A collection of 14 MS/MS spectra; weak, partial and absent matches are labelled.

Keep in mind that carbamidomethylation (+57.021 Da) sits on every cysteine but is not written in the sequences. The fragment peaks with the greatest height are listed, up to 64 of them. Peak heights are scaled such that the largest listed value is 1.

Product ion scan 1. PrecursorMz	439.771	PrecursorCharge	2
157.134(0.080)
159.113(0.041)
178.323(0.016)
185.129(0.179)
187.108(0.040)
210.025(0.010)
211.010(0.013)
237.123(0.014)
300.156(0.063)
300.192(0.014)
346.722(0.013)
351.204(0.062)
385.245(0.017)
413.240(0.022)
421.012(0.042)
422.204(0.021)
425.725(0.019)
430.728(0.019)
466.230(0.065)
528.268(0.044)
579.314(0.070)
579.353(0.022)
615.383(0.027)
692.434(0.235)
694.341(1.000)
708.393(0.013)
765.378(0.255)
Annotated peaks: no ion series assigned
Peptide call: VLKDIYK
Confidence in the match: very low

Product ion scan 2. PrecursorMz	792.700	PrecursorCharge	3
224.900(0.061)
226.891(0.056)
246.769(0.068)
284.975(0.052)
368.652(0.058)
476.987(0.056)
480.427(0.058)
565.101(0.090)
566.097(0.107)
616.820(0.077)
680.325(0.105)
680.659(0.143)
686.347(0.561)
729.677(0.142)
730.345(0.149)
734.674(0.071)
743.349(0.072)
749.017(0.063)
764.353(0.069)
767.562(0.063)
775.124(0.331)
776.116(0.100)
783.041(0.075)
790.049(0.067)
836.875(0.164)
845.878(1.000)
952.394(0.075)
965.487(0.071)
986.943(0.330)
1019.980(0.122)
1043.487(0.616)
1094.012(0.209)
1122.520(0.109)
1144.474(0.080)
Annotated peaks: no ion series assigned
Peptide call: unidentified

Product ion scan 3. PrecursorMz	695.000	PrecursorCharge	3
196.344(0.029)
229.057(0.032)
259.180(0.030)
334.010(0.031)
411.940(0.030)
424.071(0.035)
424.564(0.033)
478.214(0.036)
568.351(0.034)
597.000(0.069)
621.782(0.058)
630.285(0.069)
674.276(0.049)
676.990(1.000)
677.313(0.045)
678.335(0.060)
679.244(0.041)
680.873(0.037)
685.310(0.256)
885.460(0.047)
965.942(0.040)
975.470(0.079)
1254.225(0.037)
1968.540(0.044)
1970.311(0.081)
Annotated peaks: no ion series assigned
Peptide call: not identified

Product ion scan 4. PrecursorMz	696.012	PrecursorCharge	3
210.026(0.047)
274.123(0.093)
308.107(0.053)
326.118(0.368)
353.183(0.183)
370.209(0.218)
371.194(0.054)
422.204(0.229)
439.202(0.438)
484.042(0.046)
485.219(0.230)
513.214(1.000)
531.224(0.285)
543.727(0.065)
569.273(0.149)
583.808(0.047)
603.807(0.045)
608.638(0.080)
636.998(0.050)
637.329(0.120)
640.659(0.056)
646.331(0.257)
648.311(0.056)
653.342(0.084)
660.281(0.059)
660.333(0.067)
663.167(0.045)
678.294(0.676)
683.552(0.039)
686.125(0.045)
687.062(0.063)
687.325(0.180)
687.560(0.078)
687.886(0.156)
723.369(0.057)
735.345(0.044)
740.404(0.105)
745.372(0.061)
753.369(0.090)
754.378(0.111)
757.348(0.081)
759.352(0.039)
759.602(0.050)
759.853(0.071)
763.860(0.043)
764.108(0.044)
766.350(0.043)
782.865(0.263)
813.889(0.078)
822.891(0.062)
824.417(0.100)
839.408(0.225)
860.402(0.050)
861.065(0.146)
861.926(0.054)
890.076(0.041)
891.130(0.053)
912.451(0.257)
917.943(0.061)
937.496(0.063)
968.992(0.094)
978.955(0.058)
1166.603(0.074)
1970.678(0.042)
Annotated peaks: no ion series assigned
Peptide call: no confident match

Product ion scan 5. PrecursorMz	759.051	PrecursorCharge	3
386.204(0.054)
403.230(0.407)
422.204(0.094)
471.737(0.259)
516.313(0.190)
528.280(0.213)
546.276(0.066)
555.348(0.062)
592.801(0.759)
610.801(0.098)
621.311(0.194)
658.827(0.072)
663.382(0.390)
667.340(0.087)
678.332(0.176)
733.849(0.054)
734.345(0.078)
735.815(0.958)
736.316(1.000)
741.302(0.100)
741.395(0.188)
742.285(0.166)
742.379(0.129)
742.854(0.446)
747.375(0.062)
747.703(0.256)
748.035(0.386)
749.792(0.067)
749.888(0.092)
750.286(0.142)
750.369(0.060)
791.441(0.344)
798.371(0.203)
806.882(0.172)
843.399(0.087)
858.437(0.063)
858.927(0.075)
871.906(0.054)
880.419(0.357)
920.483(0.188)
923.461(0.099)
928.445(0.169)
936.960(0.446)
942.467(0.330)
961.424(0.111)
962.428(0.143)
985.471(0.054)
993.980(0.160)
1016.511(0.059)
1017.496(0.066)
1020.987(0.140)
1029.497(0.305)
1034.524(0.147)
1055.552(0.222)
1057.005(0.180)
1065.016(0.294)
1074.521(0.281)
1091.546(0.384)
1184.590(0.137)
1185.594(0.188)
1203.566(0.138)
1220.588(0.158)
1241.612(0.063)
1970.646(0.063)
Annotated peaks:
y6: 791.441
y7: 920.483
y9: 1184.590
y9(2+): 592.801
b4: 528.280
b9: 1091.546
b9(2+): 546.276
b11(2+): 678.332
b12(2+): 742.854
b17(2+): 1065.016
b7-NH3: 858.437
b9-NH3: 1074.521
b12-H2O(2+): 733.849
b12-NH3(2+): 734.345
y9 M+1: 1185.594
Peptide call: LEERHIPSEYTERLM[Oxidation]EVK
Confidence in the match: medium

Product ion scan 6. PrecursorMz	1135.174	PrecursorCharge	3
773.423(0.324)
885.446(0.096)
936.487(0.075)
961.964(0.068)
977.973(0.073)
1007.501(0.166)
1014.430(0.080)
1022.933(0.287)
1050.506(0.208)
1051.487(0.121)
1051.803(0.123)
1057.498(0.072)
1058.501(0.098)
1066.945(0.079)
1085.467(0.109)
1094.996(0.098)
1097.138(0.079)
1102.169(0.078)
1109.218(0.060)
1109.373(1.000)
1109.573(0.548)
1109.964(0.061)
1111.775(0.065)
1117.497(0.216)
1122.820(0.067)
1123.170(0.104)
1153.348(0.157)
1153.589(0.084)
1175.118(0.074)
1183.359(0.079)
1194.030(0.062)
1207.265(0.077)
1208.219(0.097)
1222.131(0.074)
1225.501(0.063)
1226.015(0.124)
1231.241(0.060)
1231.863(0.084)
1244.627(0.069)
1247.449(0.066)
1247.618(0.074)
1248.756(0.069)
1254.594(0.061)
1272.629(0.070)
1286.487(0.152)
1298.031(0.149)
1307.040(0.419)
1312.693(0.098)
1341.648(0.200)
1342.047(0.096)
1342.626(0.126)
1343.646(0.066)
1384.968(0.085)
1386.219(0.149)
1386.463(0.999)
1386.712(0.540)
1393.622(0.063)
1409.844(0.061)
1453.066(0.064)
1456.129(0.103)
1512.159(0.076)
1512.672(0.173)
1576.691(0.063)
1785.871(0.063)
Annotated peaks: no ion series assigned
Peptide call: unidentified

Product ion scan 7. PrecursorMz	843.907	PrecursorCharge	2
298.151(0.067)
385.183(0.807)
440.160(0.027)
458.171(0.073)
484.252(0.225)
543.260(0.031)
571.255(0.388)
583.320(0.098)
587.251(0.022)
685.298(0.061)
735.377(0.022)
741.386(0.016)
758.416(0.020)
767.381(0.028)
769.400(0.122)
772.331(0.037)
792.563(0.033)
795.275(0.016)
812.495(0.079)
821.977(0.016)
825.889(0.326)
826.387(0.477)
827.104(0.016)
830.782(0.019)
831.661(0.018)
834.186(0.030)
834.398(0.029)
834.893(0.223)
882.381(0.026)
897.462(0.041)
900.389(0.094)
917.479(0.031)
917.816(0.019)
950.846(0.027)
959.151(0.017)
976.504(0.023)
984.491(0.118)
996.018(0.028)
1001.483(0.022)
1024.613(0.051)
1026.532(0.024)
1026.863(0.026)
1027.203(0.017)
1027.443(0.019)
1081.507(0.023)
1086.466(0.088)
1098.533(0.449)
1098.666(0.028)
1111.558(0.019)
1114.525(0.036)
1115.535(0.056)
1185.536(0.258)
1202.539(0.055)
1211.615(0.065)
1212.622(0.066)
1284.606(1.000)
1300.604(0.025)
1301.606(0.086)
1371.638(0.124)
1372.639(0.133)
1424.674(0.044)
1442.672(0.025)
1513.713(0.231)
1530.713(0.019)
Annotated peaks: no ion series assigned
Peptide call: unknown

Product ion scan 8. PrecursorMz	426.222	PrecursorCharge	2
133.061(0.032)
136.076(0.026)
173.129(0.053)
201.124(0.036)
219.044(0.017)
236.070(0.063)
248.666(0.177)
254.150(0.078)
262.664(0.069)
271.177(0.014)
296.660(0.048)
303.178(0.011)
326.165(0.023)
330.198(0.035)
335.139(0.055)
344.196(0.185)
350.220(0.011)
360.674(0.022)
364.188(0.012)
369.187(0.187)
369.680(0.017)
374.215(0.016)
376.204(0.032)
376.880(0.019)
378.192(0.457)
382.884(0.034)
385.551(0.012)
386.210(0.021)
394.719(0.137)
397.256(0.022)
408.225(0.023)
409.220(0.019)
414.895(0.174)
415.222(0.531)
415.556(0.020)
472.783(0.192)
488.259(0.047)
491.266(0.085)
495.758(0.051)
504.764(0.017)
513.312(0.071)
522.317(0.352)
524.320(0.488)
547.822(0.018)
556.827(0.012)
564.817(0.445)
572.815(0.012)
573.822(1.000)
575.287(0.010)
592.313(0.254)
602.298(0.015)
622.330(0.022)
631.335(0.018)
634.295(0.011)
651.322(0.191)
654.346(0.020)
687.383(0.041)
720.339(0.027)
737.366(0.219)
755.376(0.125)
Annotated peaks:
y3: 409.220
y6: 651.322
y6(2+): 326.165
y7(2+): 369.680
b2: 201.124
y6-NH3: 634.295
y7-H2O: 720.339
y7-H2O(2+): 360.674
b3-H2O: 254.150
a2: 173.129
Peptide call: LSANGFSR
Confidence in the match: low

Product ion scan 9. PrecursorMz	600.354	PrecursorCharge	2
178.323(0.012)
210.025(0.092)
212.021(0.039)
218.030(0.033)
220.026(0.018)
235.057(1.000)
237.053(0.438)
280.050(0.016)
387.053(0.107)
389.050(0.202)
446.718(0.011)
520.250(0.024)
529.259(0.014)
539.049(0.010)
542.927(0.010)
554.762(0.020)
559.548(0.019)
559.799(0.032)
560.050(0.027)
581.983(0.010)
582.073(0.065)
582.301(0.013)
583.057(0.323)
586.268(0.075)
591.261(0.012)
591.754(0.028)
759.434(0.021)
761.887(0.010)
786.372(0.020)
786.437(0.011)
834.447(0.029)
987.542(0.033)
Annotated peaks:
y7: 759.434
y9: 987.542
Peptide call: VIDLGNNITIK
Confidence in the match: low

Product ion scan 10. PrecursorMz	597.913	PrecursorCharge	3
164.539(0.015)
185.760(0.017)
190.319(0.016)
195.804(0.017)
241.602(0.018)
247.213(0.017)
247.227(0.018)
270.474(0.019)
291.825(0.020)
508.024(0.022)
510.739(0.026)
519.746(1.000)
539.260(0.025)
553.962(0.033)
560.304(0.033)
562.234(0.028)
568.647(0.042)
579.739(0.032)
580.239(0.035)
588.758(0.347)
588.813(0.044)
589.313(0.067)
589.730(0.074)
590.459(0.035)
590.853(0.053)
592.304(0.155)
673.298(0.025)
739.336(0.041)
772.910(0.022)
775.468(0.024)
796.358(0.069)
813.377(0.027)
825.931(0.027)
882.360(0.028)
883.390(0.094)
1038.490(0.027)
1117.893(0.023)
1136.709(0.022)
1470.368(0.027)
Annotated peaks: no ion series assigned
Peptide call: no peptide assigned

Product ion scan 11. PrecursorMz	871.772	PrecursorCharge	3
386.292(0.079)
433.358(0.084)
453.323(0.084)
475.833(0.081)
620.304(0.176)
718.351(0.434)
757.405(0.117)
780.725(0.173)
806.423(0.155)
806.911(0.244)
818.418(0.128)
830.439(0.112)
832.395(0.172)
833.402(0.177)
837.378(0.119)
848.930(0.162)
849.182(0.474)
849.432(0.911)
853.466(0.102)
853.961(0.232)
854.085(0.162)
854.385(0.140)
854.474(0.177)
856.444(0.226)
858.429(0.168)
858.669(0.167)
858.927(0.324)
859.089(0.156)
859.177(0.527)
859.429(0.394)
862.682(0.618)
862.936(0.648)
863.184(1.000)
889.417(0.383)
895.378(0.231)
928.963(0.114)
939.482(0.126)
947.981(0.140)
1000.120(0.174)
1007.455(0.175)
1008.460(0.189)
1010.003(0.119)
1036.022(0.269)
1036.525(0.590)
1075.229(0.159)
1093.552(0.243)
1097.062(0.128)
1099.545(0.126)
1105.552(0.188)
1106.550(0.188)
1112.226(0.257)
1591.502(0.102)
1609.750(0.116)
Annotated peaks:
y6: 718.351
y7: 832.395
y8: 889.417
y17(2+): 928.963
y19(2+): 1036.022
b7: 757.405
y16-NH3(2+): 862.936
y7 M+1: 833.402
y19(2+) M+1: 1036.525
Peptide call: DVNTLTIDTEEPVALIGNPPYGER
Confidence in the match: low

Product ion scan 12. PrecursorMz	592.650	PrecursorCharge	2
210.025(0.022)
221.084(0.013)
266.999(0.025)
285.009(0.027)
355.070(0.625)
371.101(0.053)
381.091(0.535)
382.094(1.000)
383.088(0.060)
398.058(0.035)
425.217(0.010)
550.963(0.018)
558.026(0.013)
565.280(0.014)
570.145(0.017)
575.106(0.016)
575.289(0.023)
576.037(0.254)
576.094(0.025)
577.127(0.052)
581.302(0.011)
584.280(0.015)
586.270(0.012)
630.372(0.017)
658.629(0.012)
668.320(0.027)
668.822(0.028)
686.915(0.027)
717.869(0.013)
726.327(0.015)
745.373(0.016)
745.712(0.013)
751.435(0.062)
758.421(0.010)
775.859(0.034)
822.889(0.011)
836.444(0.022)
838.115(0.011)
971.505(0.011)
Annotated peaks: no ion series assigned
Peptide call: not identified

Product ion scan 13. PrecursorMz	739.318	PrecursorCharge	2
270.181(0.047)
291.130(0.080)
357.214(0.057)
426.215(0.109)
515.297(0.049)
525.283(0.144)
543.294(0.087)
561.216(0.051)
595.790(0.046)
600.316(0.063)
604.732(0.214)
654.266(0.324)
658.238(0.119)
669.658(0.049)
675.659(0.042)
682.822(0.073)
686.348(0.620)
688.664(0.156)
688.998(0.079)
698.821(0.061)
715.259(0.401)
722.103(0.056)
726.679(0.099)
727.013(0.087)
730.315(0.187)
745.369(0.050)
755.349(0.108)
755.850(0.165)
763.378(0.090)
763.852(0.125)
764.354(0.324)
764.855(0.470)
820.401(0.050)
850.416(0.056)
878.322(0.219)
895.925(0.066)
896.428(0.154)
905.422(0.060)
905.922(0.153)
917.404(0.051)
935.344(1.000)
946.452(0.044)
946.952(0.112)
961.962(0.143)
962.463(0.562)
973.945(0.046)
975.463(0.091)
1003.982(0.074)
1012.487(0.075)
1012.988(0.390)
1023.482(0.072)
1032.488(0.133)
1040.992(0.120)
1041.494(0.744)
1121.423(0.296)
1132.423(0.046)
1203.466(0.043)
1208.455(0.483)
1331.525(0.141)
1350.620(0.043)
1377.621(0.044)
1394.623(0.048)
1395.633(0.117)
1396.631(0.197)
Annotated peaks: no ion series assigned
Peptide call: no confident match

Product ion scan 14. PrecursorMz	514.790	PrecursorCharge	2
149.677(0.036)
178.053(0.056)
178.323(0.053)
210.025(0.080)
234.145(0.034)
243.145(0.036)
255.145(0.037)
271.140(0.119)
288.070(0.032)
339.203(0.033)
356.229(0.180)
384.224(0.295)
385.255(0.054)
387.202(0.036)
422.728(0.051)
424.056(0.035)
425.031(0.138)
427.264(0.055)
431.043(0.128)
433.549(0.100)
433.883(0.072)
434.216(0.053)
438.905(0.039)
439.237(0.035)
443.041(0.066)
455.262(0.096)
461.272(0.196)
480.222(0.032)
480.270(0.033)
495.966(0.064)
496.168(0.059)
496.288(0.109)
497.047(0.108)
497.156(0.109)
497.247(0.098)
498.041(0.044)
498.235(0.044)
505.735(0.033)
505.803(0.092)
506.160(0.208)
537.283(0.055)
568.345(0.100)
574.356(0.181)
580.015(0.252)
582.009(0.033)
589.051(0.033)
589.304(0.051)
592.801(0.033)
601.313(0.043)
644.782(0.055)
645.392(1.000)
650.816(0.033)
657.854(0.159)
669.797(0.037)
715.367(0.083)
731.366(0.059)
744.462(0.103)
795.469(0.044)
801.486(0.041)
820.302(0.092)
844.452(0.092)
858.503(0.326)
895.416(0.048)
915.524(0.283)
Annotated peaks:
y2: 234.145
y4: 461.272
y5: 574.356
y8: 915.524
Peptide call: [Acetyl]-AQVNINISK
Confidence in the match: low

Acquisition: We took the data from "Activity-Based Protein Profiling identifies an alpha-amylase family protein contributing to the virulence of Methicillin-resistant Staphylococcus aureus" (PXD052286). The specimen is from Staphylococcus aureus. Experimental condition: strain: USA300 JE2; material: cells; medium: tryptic soy agar with 100 mM MgCl2; time: 24 h growth; extract: streptavidin enrichment of probe-labelled proteins. Digest: trypsin. How were the spectra acquired? On LTQ Orbitrap, using CID.